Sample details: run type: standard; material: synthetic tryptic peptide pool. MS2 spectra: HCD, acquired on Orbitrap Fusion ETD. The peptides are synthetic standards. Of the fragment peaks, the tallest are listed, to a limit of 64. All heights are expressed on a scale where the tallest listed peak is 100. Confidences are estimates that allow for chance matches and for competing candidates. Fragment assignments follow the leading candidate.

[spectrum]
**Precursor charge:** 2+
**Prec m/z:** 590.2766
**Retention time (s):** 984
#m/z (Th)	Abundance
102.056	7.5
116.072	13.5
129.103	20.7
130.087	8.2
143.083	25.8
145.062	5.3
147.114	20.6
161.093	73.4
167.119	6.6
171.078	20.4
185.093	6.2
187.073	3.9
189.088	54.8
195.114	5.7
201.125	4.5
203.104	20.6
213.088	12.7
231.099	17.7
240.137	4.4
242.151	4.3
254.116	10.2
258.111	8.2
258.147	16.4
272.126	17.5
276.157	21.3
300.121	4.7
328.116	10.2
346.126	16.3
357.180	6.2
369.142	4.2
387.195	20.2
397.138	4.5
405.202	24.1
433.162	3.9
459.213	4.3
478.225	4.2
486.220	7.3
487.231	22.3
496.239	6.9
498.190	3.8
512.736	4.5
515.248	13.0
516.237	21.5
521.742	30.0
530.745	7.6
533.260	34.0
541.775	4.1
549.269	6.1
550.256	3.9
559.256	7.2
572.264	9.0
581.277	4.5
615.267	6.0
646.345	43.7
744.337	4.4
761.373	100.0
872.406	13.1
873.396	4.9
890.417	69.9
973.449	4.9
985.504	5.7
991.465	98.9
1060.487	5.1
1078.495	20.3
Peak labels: 147.11 is y1, 276.16 is y2, 405.20 is y3, 533.26 is y4, 646.35 is y5, 761.37 is y6, 890.42 is y7, 991.47 is y8, 496.24 is y8²⁺, 1078.50 is y9, 189.09 is b2, 129.10 is y1-H2O, 130.09 is y1-NH3, 258.15 is y2-H2O, 387.20 is y3-H2O, 515.25 is y4-H2O, 516.24 is y4-NH3, 872.41 is y7-H2O, 873.40 is y7-NH3, 973.45 is y8-H2O, 487.23 is y8-H2O²⁺, 1060.49 is y9-H2O, 530.75 is y9-H2O²⁺, 171.08 is b2-H2O, 272.13 is b3-H2O, 161.09 is a2, 203.10 is TE-CO internal, 213.09 is TE-H2O internal, 231.10 is TE internal, 242.15 is IQ internal, 258.11 is QE internal, 328.12 is TED-H2O internal, 346.13 is TED internal, 357.18 is DIQ internal, 433.16 is STED internal, 459.21 is TEDI internal, 486.22 is EDIQ internal, 102.06 is E immonium
Call: TSTEDIQEEK
Chance of being right: 0.99
Runners-up: none
Mods: none; Formula: C47H78N12O23; Precursor error: +7.1 ppm; Cleavage: one end was not made by the enzyme; Order taken from the database: none